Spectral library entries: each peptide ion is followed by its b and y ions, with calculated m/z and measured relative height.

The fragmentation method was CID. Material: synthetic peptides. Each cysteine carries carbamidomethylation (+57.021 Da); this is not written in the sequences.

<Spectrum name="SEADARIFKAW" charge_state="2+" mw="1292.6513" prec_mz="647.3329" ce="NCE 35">
<data>
<pt mz="205.097" intensity="5" annotation="y1"/>
<pt mz="217.082" intensity="6" annotation="b2"/>
<pt mz="276.134" intensity="14" annotation="y2"/>
<pt mz="288.119" intensity="2" annotation="b3"/>
<pt mz="403.146" intensity="4" annotation="b4"/>
<pt mz="404.229" intensity="7" annotation="y3"/>
<pt mz="446.264" intensity="24" annotation="y7(2+)"/>
<pt mz="503.777" intensity="3" annotation="y8(2+)"/>
<pt mz="509.769" intensity="6" annotation="b9(2+)"/>
<pt mz="539.296" intensity="21" annotation="y9(2+)"/>
<pt mz="545.288" intensity="100" annotation="b10(2+)"/>
<pt mz="551.298" intensity="4" annotation="y4"/>
<pt mz="603.817" intensity="2" annotation="y10(2+)"/>
<pt mz="630.284" intensity="8" annotation="b6"/>
<pt mz="664.382" intensity="1" annotation="y5"/>
<pt mz="743.368" intensity="9" annotation="b7"/>
<pt mz="820.483" intensity="3" annotation="y6"/>
<pt mz="890.437" intensity="25" annotation="b8"/>
<pt mz="891.520" intensity="21" annotation="y7"/>
<pt mz="1006.547" intensity="3" annotation="y8"/>
<pt mz="1018.532" intensity="28" annotation="b9"/>
<pt mz="1077.584" intensity="6" annotation="y9"/>
<pt mz="1089.569" intensity="4" annotation="b10"/>
</data>
</Spectrum>

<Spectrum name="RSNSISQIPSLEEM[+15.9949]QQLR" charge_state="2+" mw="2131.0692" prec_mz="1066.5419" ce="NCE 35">
<data>
<pt mz="691.356" intensity="33" annotation="y5"/>
<pt mz="820.398" intensity="33" annotation="y6"/>
<pt mz="858.915" intensity="67" annotation="b15(2+)"/>
<pt mz="886.474" intensity="100" annotation="b8"/>
<pt mz="1246.610" intensity="33" annotation="y10"/>
<pt mz="1312.686" intensity="67" annotation="b12"/>
<pt mz="1441.728" intensity="100" annotation="b13"/>
</data>
</Spectrum>

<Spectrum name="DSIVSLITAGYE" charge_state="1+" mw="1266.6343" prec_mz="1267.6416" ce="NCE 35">
<data>
<pt mz="415.219" intensity="1" annotation="b4"/>
<pt mz="540.230" intensity="1" annotation="y5"/>
<pt mz="615.335" intensity="4" annotation="b6"/>
<pt mz="653.314" intensity="7" annotation="y6"/>
<pt mz="728.419" intensity="18" annotation="b7"/>
<pt mz="766.398" intensity="3" annotation="y7"/>
<pt mz="829.467" intensity="9" annotation="b8"/>
<pt mz="853.430" intensity="5" annotation="y8"/>
<pt mz="900.504" intensity="33" annotation="b9"/>
<pt mz="952.499" intensity="6" annotation="y9"/>
<pt mz="957.525" intensity="55" annotation="b10"/>
<pt mz="1065.583" intensity="5" annotation="y10"/>
<pt mz="1120.589" intensity="100" annotation="b11"/>
<pt mz="1152.615" intensity="1" annotation="y11"/>
</data>
</Spectrum>